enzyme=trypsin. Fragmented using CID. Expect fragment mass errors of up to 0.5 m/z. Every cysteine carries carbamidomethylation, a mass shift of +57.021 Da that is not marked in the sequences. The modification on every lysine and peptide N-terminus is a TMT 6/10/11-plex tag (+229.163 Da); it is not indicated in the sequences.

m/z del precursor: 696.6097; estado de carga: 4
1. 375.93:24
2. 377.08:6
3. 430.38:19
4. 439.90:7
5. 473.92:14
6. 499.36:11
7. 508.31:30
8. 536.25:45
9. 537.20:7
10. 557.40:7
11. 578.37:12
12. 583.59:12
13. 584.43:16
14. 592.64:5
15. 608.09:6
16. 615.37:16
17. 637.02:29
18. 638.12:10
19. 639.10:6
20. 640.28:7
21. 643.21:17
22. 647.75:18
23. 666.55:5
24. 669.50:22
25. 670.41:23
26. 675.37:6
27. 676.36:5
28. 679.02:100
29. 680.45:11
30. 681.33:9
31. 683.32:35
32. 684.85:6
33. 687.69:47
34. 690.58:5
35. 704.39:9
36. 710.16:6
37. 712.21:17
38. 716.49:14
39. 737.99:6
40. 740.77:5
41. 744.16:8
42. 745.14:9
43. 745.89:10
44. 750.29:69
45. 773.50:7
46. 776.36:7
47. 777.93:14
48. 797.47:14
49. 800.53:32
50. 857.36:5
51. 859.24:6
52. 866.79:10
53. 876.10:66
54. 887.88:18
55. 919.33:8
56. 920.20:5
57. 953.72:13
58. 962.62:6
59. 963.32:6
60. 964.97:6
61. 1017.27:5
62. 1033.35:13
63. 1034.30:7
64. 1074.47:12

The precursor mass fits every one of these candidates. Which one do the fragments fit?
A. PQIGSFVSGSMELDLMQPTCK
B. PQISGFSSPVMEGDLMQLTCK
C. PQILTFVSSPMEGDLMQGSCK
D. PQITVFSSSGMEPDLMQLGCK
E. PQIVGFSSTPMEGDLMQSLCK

Final answer: B, PQISGFSSPVMEGDLMQLTCK. Count of matched b and y ions: 7 for A, 13 for B, 5 for C, 5 for D and 2 for E.

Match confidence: 0.99
Marked peaks: 375.93 (y1 or y4^2) | 536.25 (y2) | 537.20 (y2 isotope) | 615.37 (b10^2) | 647.75 (y9^2) | 712.21 (b5 or y10^2) | 745.14 (b12^2) | 750.29 (y4) | 777.93 (y11^2) | 859.24 (b6) | 876.10 (y13^2) | 887.88 (b15^2) | 919.33 (y14^2) | 953.72 (b16^2 or y15-H2O^2) | 1033.35 (b8) | 1034.30 (b8 isotope)